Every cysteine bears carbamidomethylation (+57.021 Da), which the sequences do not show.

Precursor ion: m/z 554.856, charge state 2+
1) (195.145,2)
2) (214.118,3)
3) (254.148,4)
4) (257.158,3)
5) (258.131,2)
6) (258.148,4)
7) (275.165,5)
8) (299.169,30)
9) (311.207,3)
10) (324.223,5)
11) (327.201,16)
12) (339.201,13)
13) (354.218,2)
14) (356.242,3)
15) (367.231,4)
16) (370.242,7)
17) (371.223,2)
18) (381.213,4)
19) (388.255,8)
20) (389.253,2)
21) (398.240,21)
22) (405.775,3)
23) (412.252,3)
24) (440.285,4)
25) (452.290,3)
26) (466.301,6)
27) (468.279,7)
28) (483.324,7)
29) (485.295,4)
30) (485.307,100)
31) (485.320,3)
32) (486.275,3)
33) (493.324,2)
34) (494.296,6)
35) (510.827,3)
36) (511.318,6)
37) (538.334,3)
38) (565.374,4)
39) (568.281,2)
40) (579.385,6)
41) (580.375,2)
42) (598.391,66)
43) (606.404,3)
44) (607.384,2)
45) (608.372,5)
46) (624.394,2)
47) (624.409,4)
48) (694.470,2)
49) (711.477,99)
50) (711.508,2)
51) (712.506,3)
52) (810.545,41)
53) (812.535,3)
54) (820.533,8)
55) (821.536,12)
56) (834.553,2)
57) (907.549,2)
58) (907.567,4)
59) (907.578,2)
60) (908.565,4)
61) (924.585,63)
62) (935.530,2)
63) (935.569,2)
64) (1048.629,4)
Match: ALNVLLPLQK (0.99)
PTMs: none
Chemical formula: C52H93N13O13
Calculated monoisotopic mass: 1107.7016 Da
Explained intensity: 81%
From protein: pyruvate, phosphate dikinase (NEF87_001511, A0ABY6HRP1)
Location: 593-602
Measured neutral mass: 1107.697 Da
Stretches of unproven order: A1-L2, Q9-K10
Peak labels: 214.118 (int. NV) | 258.148 (y2-NH3) | 299.169 (b3) | 327.201 (int. LNV) | 339.201 (int. PLQ) | 356.242 (y6^2+) | 370.242 (y3-H2O) | 371.223 (y3-NH3) | 381.213 (b4-NH3) | 388.255 (y3) | 398.240 (b4) | 405.775 (y7^2+) | 440.285 (int. LNVL) | 452.290 (int. LPLQ) | 468.279 (y4-NH3) | 485.307 (y4) | 494.296 (b5-NH3) | 510.827 (y9-NH3^2+) | 511.318 (b5) | 598.391 (y5) | 606.404 (b6-H2O) | 607.384 (b6-NH3) | 624.409 (b6) | 711.477 (y6) | 810.545 (y7) | 834.553 (b8) | 907.567 (y8-NH3) | 908.565 (y8-NH3 M+1) | 924.585 (y8)

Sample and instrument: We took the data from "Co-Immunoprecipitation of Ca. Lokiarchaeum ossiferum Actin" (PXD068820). The sample derives from Candidatus Lokiarchaeum ossiferum. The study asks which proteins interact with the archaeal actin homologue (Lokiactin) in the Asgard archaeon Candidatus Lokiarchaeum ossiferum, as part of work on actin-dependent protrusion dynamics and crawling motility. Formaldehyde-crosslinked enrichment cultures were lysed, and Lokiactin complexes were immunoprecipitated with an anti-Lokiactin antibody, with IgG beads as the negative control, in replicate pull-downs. Conditions of this sample: material: formaldehyde-crosslinked cell lysate; treatment: IgG beads (control); extract: immunoprecipitation, on-bead digest. The proteins were cleaved with trypsin. The experiment used timsTOF HT as its mass spectrometer.